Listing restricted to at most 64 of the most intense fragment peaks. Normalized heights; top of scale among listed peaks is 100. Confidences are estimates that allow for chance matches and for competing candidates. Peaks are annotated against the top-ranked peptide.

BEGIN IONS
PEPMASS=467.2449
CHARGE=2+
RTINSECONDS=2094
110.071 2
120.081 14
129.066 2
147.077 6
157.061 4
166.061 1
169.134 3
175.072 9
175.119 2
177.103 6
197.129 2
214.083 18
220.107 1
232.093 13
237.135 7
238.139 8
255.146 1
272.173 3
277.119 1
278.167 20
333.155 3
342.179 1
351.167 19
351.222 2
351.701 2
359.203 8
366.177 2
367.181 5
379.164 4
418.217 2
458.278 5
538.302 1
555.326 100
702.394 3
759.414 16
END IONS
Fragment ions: F immonium (120.081), a2 (147.077), b2-H2O (157.061), PV-CO internal (169.134), b2 (175.072), y1 (175.119), PV internal (197.129), b3-H2O (214.083), b3 (232.093), y2-NH3 (255.146), y2 (272.173), y5²⁺ (278.167), y3-NH3 (342.179), a4 (351.167), y6²⁺ (351.701), y3 (359.203), b4 (379.164), y5-NH3 (538.302), y5 (555.326), y6 (702.394), y7 (759.414)
Proposed sequence: SSGFPVSPR
Confidence: near certain
Close rivals: n/a
Modified residues: none
Elemental formula: C41H64N12O13
Monoisotopic mass: 932.4716 Da
Matched intensity: 83%
Source protein: Protein O-mannosyl-transferase TMTC1 (TMTC1, Q8IUR5)
Taxon: Homo sapiens
Stretches of unproven order: P5-V6

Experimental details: Biological source: Homo sapiens. Digested with trypsin. The data were collected using HCD fragmentation.